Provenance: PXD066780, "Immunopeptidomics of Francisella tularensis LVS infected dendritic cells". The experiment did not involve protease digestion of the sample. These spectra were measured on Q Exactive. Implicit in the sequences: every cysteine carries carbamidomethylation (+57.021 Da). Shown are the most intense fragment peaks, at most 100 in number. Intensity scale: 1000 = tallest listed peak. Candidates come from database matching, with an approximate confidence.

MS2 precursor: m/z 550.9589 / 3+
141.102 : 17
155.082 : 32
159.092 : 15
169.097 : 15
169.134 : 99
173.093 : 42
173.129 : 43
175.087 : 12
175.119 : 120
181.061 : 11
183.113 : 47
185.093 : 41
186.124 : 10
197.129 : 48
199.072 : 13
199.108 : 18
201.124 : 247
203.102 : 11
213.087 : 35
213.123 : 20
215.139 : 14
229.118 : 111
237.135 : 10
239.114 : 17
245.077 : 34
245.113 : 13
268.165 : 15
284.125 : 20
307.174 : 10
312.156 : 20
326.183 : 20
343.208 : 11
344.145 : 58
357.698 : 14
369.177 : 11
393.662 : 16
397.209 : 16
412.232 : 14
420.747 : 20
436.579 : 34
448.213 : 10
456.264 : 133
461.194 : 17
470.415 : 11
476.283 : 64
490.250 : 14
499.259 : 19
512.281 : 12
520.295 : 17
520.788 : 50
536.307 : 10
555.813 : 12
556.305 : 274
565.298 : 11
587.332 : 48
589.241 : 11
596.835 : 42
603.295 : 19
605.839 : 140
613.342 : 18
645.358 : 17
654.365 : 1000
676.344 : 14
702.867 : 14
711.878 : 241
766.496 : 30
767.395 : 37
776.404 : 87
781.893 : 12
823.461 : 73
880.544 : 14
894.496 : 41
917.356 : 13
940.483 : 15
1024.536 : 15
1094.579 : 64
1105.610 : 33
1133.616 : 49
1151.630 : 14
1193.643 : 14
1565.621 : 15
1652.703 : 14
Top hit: VEDPVAEAPRPFPAR
How sure: confident, 99%
Modified residues: none | Monoisotopic mass: 1649.8526 Da | Precursor error: +1.4 ppm | Matched intensity: 79% | Backbone bonds with an ion: 11 of 14 | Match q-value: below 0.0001 | Source protein: Alpha-L-iduronidase (Idua, P48441) | Position in protein: 497-511 | Residues the ladder does not order: P9-R10, P11-F12, P13-A14
Assignments:
y12^2+	654.365
y10^2+	556.305
a2	201.124
y13^2+	711.878
y11^2+	605.839
y8^2+	456.264
y1	175.119
b2	229.118
internal-PV-CO	169.134
y14^2+	776.404
y7-NH3	823.461
y10-NH3	1094.579
b3	344.145
y9^2+	520.788
y5	587.332
internal-PV	197.129
y11-H2O^2+	596.835
internal-DP-CO	185.093
y8-NH3	894.496
y14-H2O^2+	767.395
internal-DP	213.087
y12^3+	436.579
internal-ED	245.077
internal-DPV	312.156
y7^2+	420.747
y3-NH3	326.183
y12-H2O^2+	645.358
internal-AP-CO	141.102
internal-PVAE	397.209
internal-PVA	268.165
internal-AP	169.097
y7-NH3^2+	412.232
y13-H2O^2+	702.867
y11-NH3	1193.643
internal-PVAEAP	565.298
y3	343.208
internal-AEAP	369.177